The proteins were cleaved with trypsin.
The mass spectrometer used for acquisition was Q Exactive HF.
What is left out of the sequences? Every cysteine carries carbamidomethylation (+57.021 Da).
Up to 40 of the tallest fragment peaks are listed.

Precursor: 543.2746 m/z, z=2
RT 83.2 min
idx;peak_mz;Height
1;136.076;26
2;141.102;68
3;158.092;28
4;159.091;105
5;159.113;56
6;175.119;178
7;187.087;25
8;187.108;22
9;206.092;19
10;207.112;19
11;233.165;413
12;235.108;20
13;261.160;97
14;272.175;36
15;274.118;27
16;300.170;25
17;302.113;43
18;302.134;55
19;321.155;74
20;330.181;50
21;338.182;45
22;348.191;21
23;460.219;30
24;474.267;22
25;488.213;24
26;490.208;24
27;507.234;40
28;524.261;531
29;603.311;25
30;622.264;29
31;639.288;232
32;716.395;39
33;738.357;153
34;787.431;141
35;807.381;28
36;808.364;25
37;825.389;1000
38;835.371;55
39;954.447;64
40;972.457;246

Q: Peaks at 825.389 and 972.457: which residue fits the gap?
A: The distance between the peaks is 147.068, which fits the residue mass of phenylalanine (F), 147.068.

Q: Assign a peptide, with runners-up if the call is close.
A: LFSVDWYR 0.99

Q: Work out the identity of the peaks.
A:
mz,ion
175.119,y1 +R
338.182,y2 +Y
524.261,y3 +W
639.288,y4 +D
738.357,y5 +V
825.389,y6 +S
972.457,y7 +F
261.160,b2 +LF
348.191,b3 +S
158.092,y1-NH3
321.155,y2-NH3
507.234,y3-NH3
622.264,y4-NH3
807.381,y6-H2O
808.364,y6-NH3
954.447,y7-H2O
330.181,b3-H2O
233.165,a2
159.113,int(SV-CO)
187.108,int(SV)
207.112,int(FS-CO)
235.108,int(FS)
274.118,int(DW-CO)
302.113,int(DW)
302.134,int(SVD)
488.213,int(SVDW)
136.076,imm Y
159.091,imm W
Looks chimeric with: LWALEIGER, 2+, precursor 543.80. Ions: b2 300.170, y4 474.267, y5 603.311, y6 716.395, y7 787.431